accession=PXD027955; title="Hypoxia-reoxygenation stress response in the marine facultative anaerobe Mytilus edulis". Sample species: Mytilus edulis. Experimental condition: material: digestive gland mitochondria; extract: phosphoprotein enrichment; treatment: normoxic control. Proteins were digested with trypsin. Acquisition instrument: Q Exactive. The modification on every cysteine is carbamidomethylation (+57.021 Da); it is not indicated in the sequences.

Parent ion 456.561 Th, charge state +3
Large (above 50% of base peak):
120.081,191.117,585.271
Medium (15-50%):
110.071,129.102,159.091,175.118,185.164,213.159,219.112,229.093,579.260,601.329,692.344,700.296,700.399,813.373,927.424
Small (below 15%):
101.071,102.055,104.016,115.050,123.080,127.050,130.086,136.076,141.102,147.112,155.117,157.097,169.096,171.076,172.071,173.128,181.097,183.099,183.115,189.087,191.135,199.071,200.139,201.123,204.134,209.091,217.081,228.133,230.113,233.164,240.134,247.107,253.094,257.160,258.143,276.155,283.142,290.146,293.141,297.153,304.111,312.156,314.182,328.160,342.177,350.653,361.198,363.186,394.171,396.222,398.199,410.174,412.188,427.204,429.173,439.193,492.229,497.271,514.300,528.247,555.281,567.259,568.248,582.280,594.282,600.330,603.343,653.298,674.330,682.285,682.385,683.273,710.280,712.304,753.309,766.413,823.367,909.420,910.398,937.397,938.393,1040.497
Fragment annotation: y8 at 927.424; y1-H2O at 129.102; b2 at 229.093; y1 at 147.112; y1-NH3 at 130.086; y8-NH3 at 910.398; b3 at 328.160; y7-NH3 at 823.367; y7-NH3++ at 412.188; y9 at 1040.497; y8-H2O at 909.420
Possible identities:
1. NNVISM[+15.9949]VKDGM[+15.9949]K [fair, 65%]
2. M[+15.9949]VLRCTDISEK [speculative, 20%]
3. another sequence or form [speculative, 15%]
More than one sequence is compatible with the scan.
Likely co-fragmented peptide: AFLSESEK (2+), giving b2 at 219.112; y2 at 276.155; y3 at 363.186; y4 at 492.229; y5 at 579.260; y6 at 692.344